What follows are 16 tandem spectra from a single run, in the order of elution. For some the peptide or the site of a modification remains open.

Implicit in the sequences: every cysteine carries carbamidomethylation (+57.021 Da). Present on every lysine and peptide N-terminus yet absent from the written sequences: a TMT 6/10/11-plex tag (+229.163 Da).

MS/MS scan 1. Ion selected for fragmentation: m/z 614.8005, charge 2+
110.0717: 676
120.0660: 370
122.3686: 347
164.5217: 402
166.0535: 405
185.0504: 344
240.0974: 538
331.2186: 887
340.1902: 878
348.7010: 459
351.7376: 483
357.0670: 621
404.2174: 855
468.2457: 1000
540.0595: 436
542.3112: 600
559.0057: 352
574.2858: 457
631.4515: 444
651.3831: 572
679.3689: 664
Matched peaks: nothing assigned
Ranking: not identified

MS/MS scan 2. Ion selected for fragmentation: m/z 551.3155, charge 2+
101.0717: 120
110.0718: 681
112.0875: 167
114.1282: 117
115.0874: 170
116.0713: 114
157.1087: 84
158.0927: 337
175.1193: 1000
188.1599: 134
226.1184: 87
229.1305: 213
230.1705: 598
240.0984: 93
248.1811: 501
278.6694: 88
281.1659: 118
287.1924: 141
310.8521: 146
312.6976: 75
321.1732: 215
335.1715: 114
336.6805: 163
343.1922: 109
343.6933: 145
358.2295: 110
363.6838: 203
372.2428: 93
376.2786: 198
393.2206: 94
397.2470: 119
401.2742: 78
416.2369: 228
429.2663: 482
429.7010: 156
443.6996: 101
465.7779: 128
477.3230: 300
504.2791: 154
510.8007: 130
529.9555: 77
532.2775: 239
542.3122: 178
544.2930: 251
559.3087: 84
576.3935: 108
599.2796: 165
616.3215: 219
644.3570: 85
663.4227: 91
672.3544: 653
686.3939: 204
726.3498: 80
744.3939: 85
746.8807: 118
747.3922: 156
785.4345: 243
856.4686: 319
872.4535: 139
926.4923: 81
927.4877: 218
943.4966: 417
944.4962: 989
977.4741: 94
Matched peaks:
  101.0717 immonium Q
  112.0875 immonium R-NH3
  157.1087 y1-H2O
  158.0927 y1-NH3
  175.1193 y1
  229.1305 y2-NH3
  230.1705 cleaved tag
  287.1924 b1
  416.2369 b2
  542.3122 precursor-H2O(2+)
  544.2930 b3
  644.3570 a4
  672.3544 b4
  686.3939 y6
  785.4345 b5
  856.4686 b6
Ranking:
#1 GEQQLAAR	95%

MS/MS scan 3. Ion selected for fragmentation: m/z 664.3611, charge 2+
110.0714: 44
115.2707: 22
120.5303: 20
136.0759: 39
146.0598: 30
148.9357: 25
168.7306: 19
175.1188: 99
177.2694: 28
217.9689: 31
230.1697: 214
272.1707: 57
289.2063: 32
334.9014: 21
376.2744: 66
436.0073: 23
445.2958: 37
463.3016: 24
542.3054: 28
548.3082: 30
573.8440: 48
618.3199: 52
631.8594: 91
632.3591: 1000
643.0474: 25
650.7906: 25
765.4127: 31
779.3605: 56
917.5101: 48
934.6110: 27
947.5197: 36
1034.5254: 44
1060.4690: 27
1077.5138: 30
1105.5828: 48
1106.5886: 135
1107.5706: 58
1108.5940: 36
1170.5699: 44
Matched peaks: nothing assigned
Ranking: unidentified

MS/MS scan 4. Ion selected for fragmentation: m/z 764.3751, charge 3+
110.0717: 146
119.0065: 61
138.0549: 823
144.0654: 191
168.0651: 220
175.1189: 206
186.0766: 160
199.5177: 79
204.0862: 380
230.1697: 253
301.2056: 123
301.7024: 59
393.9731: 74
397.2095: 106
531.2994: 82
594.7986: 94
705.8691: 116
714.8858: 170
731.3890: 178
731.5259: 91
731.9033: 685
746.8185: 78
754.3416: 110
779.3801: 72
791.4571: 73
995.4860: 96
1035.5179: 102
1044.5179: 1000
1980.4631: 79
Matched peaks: nothing assigned
Ranking: none found

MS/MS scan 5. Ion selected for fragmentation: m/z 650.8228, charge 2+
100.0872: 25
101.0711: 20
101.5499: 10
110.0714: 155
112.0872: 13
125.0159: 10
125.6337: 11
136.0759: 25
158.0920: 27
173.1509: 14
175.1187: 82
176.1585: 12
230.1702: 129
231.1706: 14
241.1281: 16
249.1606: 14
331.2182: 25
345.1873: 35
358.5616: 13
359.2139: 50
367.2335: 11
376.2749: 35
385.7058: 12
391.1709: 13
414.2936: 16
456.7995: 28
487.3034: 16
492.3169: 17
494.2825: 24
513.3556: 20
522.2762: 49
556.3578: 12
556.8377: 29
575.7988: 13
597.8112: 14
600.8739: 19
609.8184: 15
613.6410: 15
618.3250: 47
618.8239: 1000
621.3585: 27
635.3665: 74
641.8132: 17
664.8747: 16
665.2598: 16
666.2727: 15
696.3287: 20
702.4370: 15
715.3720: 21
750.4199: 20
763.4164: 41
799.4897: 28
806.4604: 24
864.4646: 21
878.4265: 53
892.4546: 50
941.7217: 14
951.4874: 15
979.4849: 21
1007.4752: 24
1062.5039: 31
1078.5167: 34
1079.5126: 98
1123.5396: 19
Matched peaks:
  101.0711 immonium Q
  112.0872 immonium R-NH3
  136.0759 immonium Y
  158.0920 y1-NH3
  175.1187 y1
  230.1702 cleaved tag
  331.2182 a1
  345.1873 y3-CH4SO
  359.2139 b1
  391.1709 y3-H2O
  494.2825 a2
  522.2762 b2
  618.8239 precursor-CH4SO(2+)
  635.3665 b3
  641.8132 precursor-H2O(2+)
  715.3720 y6-CH4SO
  763.4164 b4
  864.4646 a5
  892.4546 b5
  979.4849 b6
Ranking:
#1 EYIQESM(ox)R	90%

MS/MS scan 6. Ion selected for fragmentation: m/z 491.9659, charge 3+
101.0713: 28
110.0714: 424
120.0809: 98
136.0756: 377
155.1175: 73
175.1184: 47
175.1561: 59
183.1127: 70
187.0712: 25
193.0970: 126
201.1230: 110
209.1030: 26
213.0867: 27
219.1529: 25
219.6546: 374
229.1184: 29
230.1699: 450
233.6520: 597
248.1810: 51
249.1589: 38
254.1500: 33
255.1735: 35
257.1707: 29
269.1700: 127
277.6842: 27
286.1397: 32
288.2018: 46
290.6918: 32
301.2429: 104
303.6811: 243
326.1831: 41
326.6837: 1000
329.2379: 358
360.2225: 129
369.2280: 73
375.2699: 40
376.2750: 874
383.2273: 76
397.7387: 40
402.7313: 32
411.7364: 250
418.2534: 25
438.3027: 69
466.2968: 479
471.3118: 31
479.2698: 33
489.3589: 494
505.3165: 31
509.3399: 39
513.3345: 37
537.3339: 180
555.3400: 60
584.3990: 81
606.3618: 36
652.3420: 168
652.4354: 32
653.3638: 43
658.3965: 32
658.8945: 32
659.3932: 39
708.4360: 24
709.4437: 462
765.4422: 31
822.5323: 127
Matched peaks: nothing assigned
Ranking: unidentified

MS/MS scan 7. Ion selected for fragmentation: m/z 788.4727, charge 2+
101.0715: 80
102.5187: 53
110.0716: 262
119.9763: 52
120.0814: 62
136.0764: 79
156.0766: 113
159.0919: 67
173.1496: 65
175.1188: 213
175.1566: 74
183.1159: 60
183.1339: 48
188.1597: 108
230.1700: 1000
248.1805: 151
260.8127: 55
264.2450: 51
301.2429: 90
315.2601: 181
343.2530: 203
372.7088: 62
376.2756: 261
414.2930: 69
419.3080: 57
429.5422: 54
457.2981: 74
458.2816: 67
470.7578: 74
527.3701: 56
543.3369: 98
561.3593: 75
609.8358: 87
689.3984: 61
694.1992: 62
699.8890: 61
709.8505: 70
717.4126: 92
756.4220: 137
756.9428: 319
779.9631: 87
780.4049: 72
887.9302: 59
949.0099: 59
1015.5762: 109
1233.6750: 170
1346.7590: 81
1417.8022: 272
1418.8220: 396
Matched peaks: nothing assigned
Ranking: none found

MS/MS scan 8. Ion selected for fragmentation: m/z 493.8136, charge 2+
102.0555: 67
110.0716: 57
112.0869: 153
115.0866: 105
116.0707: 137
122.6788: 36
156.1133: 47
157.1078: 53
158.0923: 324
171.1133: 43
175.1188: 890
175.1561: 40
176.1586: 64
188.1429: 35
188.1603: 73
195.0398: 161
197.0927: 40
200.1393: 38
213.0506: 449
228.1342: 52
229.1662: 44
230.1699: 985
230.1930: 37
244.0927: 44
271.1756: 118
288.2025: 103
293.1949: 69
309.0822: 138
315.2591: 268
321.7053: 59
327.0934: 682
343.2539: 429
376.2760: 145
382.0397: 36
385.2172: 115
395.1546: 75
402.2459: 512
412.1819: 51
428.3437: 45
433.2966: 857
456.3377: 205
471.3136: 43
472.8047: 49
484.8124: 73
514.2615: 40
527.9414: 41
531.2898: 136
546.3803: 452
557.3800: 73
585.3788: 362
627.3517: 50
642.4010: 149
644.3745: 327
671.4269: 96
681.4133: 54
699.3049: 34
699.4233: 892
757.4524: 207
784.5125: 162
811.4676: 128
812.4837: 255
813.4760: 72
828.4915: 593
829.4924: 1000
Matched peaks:
  102.0555 immonium E
  112.0869 immonium R-NH3
  157.1078 y1-H2O
  158.0923 y1-NH3
  175.1188 y1
  228.1342 internal GGL
  230.1699 cleaved tag
  244.0927 internal EGG
  271.1756 y2-NH3
  288.2025 y2
  315.2591 a1
  343.2539 b1
  385.2172 y4-NH3
  402.2459 y4
  428.3437 a2
  456.3377 b2
  484.8124 precursor-H2O(2+)
  514.2615 y5-NH3
  531.2898 y5
  557.3800 a3
  585.3788 b3
  627.3517 y6-NH3
  642.4010 b4
  644.3745 y6
  671.4269 a5
  681.4133 b5-H2O
  699.4233 b5
Ranking:
#1 LLEGGLR	30%
#2 LLGEGLR	25%
The peaks leave doubt about the order of one residue pair.

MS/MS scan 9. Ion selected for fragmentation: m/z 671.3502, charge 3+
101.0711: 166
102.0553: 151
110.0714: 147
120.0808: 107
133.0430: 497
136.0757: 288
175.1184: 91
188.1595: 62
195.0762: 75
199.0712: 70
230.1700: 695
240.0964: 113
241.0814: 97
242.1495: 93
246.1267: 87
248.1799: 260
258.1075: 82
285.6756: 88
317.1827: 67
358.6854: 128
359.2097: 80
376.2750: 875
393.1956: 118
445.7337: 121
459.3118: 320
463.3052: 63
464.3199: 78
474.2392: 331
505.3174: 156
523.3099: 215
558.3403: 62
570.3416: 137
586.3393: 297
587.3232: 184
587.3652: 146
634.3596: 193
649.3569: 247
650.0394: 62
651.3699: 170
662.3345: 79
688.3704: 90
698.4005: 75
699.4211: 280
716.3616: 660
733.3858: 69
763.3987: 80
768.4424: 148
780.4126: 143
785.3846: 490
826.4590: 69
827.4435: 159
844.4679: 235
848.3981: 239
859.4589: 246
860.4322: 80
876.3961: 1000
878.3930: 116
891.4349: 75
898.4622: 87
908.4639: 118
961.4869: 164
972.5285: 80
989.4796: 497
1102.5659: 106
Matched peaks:
  102.0553 immonium E
  133.0430 immonium C(cam)
  136.0757 immonium Y
  230.1700 cleaved tag
  242.1495 internal GAI
  376.2750 y1
  505.3174 y2
  558.3403 a4
  586.3393 b4
  634.3596 y3
  699.4211 b5
  763.3987 y4
  859.4589 b6
  972.5285 b7
Ranking:
#1 LDGAICLYNEEEK	95%

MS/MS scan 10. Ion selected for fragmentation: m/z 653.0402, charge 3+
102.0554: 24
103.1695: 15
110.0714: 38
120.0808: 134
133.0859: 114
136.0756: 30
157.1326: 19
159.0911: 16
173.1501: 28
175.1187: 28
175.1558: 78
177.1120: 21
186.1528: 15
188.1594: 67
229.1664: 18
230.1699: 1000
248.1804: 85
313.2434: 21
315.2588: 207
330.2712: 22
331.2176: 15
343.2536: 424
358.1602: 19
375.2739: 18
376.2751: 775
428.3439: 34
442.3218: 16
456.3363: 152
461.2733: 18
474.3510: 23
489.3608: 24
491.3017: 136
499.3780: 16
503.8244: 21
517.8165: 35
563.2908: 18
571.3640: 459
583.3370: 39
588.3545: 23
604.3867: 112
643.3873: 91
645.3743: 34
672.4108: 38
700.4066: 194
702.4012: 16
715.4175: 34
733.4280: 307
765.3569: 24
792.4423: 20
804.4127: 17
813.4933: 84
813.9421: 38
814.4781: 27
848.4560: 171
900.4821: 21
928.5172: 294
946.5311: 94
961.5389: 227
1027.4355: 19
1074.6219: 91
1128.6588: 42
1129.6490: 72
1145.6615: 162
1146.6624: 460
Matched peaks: nothing assigned
Ranking: unidentified

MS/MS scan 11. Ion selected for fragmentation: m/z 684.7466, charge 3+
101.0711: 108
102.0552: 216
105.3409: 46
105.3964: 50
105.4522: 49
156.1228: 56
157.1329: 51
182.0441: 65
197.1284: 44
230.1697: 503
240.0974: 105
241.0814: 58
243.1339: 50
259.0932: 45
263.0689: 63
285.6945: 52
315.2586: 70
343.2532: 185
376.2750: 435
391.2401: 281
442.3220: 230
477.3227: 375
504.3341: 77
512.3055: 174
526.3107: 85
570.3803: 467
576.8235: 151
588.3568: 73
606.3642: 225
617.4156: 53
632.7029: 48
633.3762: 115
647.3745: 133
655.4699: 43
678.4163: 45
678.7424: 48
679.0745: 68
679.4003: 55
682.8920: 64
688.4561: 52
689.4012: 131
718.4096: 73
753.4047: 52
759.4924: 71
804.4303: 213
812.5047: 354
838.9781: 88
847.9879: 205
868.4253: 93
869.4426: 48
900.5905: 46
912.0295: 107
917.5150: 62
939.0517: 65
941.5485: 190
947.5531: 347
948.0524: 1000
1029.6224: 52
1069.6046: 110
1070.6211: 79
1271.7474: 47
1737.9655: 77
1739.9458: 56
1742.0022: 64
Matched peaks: nothing assigned
Ranking: no reliable match

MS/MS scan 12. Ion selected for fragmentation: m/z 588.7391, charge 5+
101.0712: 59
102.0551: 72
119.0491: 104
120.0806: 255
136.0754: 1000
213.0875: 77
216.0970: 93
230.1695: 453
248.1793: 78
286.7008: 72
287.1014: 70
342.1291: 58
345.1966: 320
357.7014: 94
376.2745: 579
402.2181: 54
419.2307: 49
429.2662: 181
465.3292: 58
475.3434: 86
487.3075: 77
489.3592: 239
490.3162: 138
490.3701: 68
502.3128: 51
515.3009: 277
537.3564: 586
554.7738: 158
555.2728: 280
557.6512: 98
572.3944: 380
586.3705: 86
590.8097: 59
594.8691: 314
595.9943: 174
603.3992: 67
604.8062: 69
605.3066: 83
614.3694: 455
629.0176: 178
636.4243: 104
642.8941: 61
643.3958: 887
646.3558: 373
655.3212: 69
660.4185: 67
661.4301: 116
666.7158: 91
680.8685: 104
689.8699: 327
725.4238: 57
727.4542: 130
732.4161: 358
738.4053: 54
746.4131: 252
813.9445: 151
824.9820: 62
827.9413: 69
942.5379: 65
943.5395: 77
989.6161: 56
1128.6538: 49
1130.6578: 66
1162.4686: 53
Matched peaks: nothing assigned
Ranking: unassigned

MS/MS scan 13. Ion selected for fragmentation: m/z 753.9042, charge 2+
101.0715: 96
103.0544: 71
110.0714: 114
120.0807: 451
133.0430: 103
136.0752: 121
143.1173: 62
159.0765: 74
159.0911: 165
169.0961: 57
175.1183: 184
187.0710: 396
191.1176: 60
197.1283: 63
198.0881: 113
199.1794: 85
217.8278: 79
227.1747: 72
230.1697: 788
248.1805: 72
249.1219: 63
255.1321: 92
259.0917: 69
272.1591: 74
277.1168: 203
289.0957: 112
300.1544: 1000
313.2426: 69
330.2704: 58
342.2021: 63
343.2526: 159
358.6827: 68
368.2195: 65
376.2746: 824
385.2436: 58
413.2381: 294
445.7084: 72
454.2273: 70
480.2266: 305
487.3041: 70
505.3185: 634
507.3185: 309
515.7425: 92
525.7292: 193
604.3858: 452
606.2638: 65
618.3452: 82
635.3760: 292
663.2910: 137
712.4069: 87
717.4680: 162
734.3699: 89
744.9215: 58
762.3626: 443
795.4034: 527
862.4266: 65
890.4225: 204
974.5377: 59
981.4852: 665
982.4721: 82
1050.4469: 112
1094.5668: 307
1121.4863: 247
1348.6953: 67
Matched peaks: nothing assigned
Ranking: no confident match

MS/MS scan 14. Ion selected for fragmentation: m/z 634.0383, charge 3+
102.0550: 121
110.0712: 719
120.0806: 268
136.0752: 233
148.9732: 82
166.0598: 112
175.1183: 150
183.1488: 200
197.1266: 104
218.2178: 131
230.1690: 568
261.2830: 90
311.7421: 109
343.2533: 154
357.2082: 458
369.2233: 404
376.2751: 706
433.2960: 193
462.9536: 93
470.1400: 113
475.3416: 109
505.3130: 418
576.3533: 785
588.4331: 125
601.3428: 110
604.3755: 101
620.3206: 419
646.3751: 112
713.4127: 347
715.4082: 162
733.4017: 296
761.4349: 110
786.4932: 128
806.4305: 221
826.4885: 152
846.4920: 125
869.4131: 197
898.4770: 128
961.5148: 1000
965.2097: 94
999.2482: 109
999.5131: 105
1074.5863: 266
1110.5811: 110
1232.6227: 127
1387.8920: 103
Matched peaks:
  102.0550 immonium E
  110.0712 immonium H
  120.0806 immonium F
  230.1690 cleaved tag
  357.2082 y4(2+)
  376.2751 y1
  505.3130 y2
  576.3533 y3
  620.3206 b3
  713.4127 y4
  715.4082 b4-H2O
  733.4017 b4
  826.4885 y5
  846.4920 b5
  961.5148 b6
  1074.5863 b7
Ranking:
#1 FQDLLDIIHAEK	98%

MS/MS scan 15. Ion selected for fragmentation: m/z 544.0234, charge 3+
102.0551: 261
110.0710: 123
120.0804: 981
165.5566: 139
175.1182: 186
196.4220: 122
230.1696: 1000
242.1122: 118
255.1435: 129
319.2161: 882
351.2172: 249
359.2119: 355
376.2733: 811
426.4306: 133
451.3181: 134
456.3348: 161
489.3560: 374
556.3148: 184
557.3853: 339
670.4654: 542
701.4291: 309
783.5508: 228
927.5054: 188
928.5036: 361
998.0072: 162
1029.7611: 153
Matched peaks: nothing assigned
Ranking: unknown

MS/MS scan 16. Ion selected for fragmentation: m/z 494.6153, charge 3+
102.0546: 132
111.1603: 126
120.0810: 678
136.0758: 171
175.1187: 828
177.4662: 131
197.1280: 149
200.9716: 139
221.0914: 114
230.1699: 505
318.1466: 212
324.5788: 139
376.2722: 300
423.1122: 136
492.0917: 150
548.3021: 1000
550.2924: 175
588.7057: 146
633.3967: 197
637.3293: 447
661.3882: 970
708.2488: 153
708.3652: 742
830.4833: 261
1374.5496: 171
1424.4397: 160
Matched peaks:
  120.0810 immonium F
  175.1187 y1
  230.1699 cleaved tag
  548.3021 b3
  550.2924 y4
  637.3293 y5
  661.3882 b4
  708.3652 y6
Ranking:
#1 NFGLIASFLDR	98%

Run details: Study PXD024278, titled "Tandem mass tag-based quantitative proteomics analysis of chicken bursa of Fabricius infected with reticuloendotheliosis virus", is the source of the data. The sample under study is from Gallus gallus. The enzyme used for digestion was trypsin. Acquisition details: instrument Q Exactive Plus, fragmentation HCD.